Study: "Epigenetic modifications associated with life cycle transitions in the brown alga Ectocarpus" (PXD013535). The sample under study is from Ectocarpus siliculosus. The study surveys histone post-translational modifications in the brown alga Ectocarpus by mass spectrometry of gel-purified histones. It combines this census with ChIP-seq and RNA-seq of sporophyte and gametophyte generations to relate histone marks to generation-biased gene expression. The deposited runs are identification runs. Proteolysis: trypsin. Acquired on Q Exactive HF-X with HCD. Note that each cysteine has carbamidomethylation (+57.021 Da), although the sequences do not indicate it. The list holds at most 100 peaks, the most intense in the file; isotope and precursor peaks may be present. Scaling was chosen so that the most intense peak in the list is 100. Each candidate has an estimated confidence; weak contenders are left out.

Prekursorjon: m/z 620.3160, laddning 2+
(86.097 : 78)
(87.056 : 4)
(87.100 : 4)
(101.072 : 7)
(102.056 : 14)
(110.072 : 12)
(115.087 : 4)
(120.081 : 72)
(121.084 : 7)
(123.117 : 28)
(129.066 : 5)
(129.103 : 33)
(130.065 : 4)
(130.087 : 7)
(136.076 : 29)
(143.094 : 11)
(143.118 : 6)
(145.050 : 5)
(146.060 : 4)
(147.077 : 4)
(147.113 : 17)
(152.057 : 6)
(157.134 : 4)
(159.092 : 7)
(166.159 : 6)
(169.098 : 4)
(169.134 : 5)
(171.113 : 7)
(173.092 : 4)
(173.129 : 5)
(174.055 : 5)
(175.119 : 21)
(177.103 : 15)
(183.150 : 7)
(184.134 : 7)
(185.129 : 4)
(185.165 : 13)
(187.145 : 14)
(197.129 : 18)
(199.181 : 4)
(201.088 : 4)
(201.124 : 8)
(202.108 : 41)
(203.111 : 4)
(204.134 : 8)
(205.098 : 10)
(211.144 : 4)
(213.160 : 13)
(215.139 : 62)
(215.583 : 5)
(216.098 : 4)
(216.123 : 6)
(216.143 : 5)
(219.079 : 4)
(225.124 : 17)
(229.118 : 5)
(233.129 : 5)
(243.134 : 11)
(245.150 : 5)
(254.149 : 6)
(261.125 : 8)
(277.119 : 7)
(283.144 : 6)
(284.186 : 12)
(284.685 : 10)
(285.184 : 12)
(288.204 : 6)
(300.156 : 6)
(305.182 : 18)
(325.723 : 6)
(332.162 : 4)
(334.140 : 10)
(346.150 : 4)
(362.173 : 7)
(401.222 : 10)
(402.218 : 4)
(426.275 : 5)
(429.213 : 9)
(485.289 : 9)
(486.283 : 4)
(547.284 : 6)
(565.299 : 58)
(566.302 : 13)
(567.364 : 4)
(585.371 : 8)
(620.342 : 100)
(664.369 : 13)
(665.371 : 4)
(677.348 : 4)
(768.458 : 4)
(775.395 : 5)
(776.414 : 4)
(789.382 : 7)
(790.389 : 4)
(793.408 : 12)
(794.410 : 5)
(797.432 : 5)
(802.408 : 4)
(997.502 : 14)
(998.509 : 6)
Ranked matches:
1. ELGFEVPYTGK, firm, 99%
Modifications: none | Calculated monoisotopic mass: 1238.6183 Da | Bond coverage: 8 of 10
Explained peaks:
| m/z | ion |
|---|---|
| 86.10 | imm. L/I |
| 87.10 | imm. L/I isotope |
| 102.06 | a1+ |
| 120.08 | imm. F |
| 121.08 | imm. F isotope |
| 129.10 | y1-H2O+ |
| 130.09 | y1-NH3+ |
| 136.08 | imm. Y |
| 143.12 | LG-CO internal |
| 147.11 | y1+ |
| 169.13 | VP-CO internal |
| 171.11 | LG internal |
| 177.10 | GF-CO internal |
| 197.13 | VP internal |
| 201.12 | EV-CO internal |
| 204.13 | y2+ |
| 205.10 | GF internal |
| 215.14 | a2+ |
| 225.12 | b2-H2O+ |
| 229.12 | EV internal |
| 233.13 | PY-CO internal |
| 243.13 | b2+ |
| 261.13 | PY internal |
| 277.12 | FE internal |
| 300.16 | b3+ |
| 305.18 | y3+ |
| 334.14 | GFE internal |
| 362.17 | PYT internal |
| 429.21 | b4-H2O+ |
| 547.28 | y5-H2O+ |
| 565.30 | y5+ |
| 566.30 | y5+ isotope |
| 664.37 | y6+ |
| 665.37 | y6+ isotope |
| 775.40 | y7-H2O+ |
| 793.41 | y7+ |
| 794.41 | y7+ isotope |
| 997.50 | y9+ |
| 998.51 | y9+ isotope |